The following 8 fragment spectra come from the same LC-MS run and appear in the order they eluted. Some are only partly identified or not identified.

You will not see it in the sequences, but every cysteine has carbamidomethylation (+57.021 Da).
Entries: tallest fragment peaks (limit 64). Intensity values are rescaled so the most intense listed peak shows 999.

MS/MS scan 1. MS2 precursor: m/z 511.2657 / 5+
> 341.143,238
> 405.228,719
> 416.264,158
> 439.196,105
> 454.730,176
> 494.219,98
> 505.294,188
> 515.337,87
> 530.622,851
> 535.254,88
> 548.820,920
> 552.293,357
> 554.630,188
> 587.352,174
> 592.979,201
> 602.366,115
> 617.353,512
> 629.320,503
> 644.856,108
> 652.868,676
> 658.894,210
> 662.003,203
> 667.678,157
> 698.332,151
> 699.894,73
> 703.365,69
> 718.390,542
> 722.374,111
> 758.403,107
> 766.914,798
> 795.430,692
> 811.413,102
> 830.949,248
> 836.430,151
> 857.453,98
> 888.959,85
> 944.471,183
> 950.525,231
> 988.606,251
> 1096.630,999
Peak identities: 405.23 = int(AHPV); 530.62 = y14+++; 535.25 = b4-NH3+; 548.82 = y9++; 552.29 = b4+; 617.35 = y10++; 652.87 = y11++; 667.68 = y18+++; 718.39 = y12++; 758.40 = y13-NH3++; 766.91 = y13++; 795.43 = y14++; 830.95 = y15++; 944.47 = b17-H2O++; 1096.63 = y9+
Best match: IYQFPQDAGPMAHPVRPHSYIK, probability 90%
Share of listed intensity explained: 66%
Cleavages seen: 8 of 21
Precursor neutral mass: 2551.292 Da

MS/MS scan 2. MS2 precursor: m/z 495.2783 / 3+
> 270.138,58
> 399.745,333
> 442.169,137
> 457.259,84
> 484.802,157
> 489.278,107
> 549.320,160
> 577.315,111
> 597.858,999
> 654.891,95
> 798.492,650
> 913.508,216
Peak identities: 399.75 = y7++; 457.26 = y8++; 489.28 = y4+; 913.51 = y8+
Best match: ASEGLIDPVIGREK, probability 60%
Precursor neutral mass: 1482.813 Da

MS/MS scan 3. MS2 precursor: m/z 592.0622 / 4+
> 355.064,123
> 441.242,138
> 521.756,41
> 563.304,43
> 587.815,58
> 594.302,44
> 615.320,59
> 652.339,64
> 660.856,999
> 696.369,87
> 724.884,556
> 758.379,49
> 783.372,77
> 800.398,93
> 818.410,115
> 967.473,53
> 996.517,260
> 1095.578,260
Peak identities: 563.30 = y5+; 587.82 = p-NH3++++; 615.32 = b5-H2O+; 652.34 = y11-NH3++; 660.86 = y11++; 696.37 = y12++; 724.88 = y13++; 800.40 = b7-H2O+; 818.41 = b7+; 996.52 = y8+; 1095.58 = y9+
Best match: EFKVEANVGAPQVNYRESISK, probability 90%
Share of listed intensity explained: 83%
Cleavages seen: 7 of 20
Precursor neutral mass: 2364.220 Da

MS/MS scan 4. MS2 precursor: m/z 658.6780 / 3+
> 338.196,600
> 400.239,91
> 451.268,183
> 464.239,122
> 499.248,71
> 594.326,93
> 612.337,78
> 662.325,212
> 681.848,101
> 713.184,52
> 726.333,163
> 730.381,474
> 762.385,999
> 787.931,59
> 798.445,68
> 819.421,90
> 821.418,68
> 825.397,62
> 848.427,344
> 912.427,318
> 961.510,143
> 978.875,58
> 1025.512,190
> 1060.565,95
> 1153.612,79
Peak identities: 451.27 = b4+; 612.34 = int(PSGEKL); 662.33 = y6-CH4SO+; 726.33 = y6+; 730.38 = y14-CH4SO++; 762.39 = y14++; 821.42 = b8+; 825.40 = y7+; 848.43 = y8-CH4SO+; 912.43 = y8+; 961.51 = y9-CH4SO+; 1025.51 = y9+; 1153.61 = y10+
Best match: TVHIPSGEKLSVFDAAM[Oxidation]R, probability 90%
Share of listed intensity explained: 69%
Cleavages seen: 6 of 17
Precursor neutral mass: 1973.012 Da

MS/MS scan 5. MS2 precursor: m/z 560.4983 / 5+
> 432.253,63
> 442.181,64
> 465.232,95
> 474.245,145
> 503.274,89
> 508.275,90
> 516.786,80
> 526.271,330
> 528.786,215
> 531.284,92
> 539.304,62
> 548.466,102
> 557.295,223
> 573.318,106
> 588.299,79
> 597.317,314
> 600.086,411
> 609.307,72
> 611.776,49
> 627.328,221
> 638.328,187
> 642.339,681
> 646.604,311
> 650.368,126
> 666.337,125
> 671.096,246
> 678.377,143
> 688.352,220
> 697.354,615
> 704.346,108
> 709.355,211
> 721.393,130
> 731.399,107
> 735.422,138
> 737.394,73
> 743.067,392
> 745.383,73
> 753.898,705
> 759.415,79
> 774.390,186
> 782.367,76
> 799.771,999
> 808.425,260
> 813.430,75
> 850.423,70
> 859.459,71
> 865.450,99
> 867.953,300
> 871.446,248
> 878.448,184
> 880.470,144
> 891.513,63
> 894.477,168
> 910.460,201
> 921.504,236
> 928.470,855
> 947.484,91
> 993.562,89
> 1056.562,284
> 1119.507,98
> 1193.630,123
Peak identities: 442.18 = b4-NH3+; 465.23 = y13+++; 526.27 = y5+; 528.79 = y10++; 597.32 = y11++; 609.31 = y6-H2O+; 627.33 = y6+; 638.33 = b12-NH3++; 678.38 = y19+++; 688.35 = y13-H2O++; 697.35 = y13++; 743.07 = y21+++; 745.38 = y14-NH3++; 753.90 = y14++; 774.39 = y7+; 799.77 = y23+++; 867.95 = y16++; 871.45 = y8+; 910.46 = y9-H2O+; 928.47 = y9+; 1056.56 = y10+; 1193.63 = y11+
Best match: TNWGIGHGIKDILEAHKGPFTGQGHK, probability 99%
Share of listed intensity explained: 55%
Cleavages seen: 13 of 25
Precursor neutral mass: 2797.455 Da

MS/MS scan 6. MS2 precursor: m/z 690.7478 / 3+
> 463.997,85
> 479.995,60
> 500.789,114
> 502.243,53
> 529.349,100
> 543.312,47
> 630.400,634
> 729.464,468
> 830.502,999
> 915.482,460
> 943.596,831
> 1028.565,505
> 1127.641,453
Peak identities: 529.35 = y4+; 630.40 = y5+; 729.46 = y6+; 830.50 = y7+; 915.48 = b9+; 943.60 = y8+; 1028.57 = b10+; 1127.64 = b11+
Best match: LKEGVTATDLVLTVTQILR, probability 90%
Share of listed intensity explained: 93%
Cleavages seen: 7 of 18
Precursor neutral mass: 2069.222 Da

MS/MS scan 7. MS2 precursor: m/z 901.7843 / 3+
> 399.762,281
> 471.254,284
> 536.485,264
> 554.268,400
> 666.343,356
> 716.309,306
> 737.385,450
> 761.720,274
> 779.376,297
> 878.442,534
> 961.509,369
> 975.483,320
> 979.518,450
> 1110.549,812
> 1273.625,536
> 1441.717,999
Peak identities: 471.25 = b5+; 666.34 = y5+; 737.39 = y6+; 961.51 = y8-H2O+; 979.52 = y8+; 1110.55 = y9+; 1273.63 = y10+; 1441.72 = y12+
Best match: NTALAYLASLEDPAYMELALNEYK, probability 90%
Share of listed intensity explained: 61%
Cleavages seen: 7 of 23
Precursor neutral mass: 2702.331 Da

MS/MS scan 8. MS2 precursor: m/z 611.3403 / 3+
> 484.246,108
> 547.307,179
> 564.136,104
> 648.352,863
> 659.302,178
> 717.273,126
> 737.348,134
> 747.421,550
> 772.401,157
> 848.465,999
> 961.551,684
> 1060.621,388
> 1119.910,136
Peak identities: 547.31 = y4+; 648.35 = y5+; 659.30 = b7+; 747.42 = y6+; 848.47 = y7+; 961.55 = y8+; 1060.62 = y9+
Best match: NGVTATDLVLTVTQMLR, probability 90%
Share of listed intensity explained: 83%
Cleavages seen: 7 of 16
Precursor neutral mass: 1830.999 Da

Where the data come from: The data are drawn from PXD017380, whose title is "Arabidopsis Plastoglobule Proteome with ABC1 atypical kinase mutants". The sample was prepared from Arabidopsis thaliana. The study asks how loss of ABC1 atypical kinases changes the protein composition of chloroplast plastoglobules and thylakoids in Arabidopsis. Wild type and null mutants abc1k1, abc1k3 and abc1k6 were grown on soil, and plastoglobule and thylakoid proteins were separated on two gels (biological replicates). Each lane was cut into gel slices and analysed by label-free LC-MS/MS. The sample: strain: Col-0; time: 2.5 weeks growth; medium: soil, 16 hour photoperiod. The proteins were cleaved with trypsin. Measurements were performed with Q Exactive as the instrument.